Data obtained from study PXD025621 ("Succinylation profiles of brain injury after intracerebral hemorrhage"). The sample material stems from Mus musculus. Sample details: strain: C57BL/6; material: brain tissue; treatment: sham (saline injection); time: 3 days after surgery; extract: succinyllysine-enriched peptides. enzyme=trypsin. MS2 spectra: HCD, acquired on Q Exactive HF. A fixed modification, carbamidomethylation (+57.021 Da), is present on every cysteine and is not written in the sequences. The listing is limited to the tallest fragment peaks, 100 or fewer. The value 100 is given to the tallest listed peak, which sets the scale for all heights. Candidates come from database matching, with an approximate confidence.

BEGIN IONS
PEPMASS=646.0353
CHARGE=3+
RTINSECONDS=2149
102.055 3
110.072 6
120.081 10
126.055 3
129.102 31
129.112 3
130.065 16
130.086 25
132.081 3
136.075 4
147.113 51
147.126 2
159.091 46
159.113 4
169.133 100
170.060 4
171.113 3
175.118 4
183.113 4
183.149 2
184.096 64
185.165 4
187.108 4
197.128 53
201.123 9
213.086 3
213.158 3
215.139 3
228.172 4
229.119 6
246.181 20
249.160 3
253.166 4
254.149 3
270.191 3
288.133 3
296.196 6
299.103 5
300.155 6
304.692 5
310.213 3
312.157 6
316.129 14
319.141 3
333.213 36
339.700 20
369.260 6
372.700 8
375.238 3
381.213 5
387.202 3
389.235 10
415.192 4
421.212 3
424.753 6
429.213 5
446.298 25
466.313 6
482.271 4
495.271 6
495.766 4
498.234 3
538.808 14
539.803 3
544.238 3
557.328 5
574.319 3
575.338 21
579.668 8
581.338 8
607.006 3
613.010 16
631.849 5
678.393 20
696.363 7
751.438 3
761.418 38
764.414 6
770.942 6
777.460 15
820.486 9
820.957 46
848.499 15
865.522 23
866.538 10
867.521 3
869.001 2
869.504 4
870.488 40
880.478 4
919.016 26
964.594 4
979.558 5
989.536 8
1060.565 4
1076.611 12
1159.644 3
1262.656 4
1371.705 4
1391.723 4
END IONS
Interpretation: VPVIRPDVAK(+100.02)WELSVK
Estimated probability: 99%
Chemical formula: C90H146N22O25; Calculated mass: 1935.0829 Da; Precursor error: +0.6 ppm; Bonds covered: 14 of 15; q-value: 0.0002; Source protein: Propionyl-CoA carboxylase alpha chain, mitochondrial (Pcca, Q91ZA3); Position in protein: 545-560; Observed mass: 1935.084 Da; Stretches of unproven order: P6-D7
Ions assigned:
m/z 169.133: a2
m/z 197.128: b2
m/z 147.113: y1
m/z 820.957: y13++
m/z 159.091: imm. W
m/z 870.488: y14++
m/z 761.418: y6
m/z 333.213: y3
m/z 129.102: y1-H2O
m/z 919.016: y15++
m/z 446.298: y4
m/z 130.086: y1-NH3
m/z 575.338: y5
m/z 246.181: y2
m/z 678.393: internal PVIRPD
m/z 613.010: y15+++
m/z 777.460: b7
m/z 316.129: internal WE
m/z 389.235: b7++
m/z 201.123: internal LS
m/z 372.700: y6-NH3++
m/z 989.536: y7
m/z 764.414: y12++
m/z 296.196: b3
m/z 312.157: internal PDV
m/z 495.271: y7++
m/z 369.260: internal VIR
m/z 300.155: internal AK(+100.02)
m/z 466.313: internal PVIR
m/z 381.213: y6++
m/z 557.328: y5-H2O
m/z 429.213: internal WEL
m/z 482.271: internal IRPD
m/z 1060.565: y8
m/z 159.113: internal SV-CO
m/z 187.108: internal SV
m/z 185.165: internal VI-CO
m/z 228.172: y2-H2O
m/z 1371.705: y11
m/z 183.113: internal LS-H2O
m/z 288.133: internal WE-CO
m/z 270.191: internal IR
m/z 310.213: internal PVI
m/z 1159.644: y9
m/z 215.139: y4-NH3++
m/z 171.113: internal VA
m/z 213.086: internal PD
m/z 102.055: imm. E
m/z 213.158: internal VI
m/z 544.238: internal K(+100.02)WE
m/z 129.112: imm. R